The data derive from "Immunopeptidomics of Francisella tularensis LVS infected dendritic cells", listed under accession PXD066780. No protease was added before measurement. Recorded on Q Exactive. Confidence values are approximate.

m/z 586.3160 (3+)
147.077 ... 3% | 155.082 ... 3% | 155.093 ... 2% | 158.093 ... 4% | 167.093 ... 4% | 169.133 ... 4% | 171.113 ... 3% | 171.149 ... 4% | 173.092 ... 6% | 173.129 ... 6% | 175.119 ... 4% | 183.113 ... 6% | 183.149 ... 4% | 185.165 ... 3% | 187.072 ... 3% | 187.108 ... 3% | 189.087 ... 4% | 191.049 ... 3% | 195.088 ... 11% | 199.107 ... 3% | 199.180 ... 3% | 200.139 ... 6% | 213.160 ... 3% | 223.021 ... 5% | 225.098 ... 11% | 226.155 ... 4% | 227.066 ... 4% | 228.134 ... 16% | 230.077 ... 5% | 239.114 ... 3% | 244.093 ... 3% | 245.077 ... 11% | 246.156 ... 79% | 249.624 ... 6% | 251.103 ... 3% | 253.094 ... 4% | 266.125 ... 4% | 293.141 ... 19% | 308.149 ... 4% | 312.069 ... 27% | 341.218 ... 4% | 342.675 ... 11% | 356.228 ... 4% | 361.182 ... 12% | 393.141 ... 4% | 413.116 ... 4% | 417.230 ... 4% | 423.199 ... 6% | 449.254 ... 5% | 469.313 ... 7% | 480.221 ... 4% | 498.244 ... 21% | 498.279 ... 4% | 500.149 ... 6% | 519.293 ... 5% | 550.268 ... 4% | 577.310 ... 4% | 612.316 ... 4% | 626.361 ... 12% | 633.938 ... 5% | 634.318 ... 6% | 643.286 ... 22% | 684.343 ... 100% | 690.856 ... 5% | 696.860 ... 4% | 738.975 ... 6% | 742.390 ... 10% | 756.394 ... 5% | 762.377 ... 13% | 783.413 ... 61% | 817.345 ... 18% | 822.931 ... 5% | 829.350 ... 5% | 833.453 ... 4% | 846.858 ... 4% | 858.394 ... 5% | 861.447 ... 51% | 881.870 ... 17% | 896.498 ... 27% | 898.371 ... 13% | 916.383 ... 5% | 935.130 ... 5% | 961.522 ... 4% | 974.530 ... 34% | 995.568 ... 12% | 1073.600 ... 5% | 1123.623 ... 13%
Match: INDYKGAVIVVSHDAR (0.99)
Mods: none
Theoretical neutral mass: 1755.9268 Da
Mass error: -0.3 ppm
Share of listed intensity explained: 64%
Backbone bonds with an ion: 12 of 15
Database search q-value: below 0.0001
Taxon: Mus musculus
Residues whose order the peaks leave open: I1-N2, D3-Y4, G6-A7
Identified fragments: 158.093 y1-17; 171.113 AV internal; 175.119 y1; 185.165 VI-28 internal; 187.072 DA internal; 187.108 VS internal; 200.139 a2; 213.160 VI internal; 225.098 SH internal; 228.134 b2; 230.077 ND internal; 246.156 y2; 249.624 y4^2; 253.094 HD internal; 293.141 y5^2; 341.218 GAVI internal; 342.675 y6^2; 356.228 KGAV internal; 361.182 y3; 393.141 NDY internal; 498.244 y4; 498.279 y9^2; 626.361 y12^2; 634.318 b5; 684.343 y6; 756.394 b14^2; 762.377 b7; 783.413 y7; 833.453 a8; 861.447 b8; 896.498 y8; 974.530 b9; 995.568 y9; 1073.600 b10; 1123.623 y11